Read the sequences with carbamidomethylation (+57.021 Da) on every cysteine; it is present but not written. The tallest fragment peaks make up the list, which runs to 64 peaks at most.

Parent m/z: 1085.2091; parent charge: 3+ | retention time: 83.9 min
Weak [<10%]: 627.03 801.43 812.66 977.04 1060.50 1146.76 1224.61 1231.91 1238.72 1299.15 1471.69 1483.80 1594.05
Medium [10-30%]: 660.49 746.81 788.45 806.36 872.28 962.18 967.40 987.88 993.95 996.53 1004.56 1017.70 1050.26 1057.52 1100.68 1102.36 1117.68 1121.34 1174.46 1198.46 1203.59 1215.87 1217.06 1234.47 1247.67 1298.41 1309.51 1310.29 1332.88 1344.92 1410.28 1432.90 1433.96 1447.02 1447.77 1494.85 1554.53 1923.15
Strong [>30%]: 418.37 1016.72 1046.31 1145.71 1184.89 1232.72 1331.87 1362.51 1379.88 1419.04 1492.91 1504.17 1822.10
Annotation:
y4: 418.37
y6 +EI: 660.49
y9 +DLQ: 1016.72
y10 +E: 1145.71
y11 +W: 1331.87
y12 +T: 1432.90
y25^2+: 1471.69
b9: 1004.56
b10 +I: 1117.68
b11 +D: 1232.72
b12 +F: 1379.88
b13 +I: 1492.91
b14 +T: 1594.05
b16 +DI: 1822.10
b17 +T: 1923.15
b17^2+: 962.18
b23^2+: 1362.51
b24^2+ +I: 1419.04
b26^2+ +GI: 1504.17
b27^2+ +T: 1554.53
b10-NH3: 1100.68
b18-H2O^2+: 1046.31
b26-H2O^2+: 1494.85
y7 or b14-H2O^2+: 788.45
y9 13C: 1017.70
y10 13C: 1146.76
y11 13C: 1332.88
y12 13C: 1433.96
Sequences that fit:
#1 VLVDNGYENIDFITDITWEDLQEIGITK	99%
Elemental formula: C147H225N33O50
Precursor mass error: -0.7 ppm
Cleavages seen: 16 of 27
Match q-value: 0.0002
Neutral mass: 3252.605 Da

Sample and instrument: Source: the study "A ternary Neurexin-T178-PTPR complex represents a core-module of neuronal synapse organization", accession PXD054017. The study covers Mus musculus and Rattus norvegicus. Recorded for this sample: material: brain membrane fraction; treatment: affinity purification with anti-RTN4R; method: Orbitrap Elite, CID top10. Protease: trypsin. Fragment masses are of low resolution, good to about 0.5 m/z.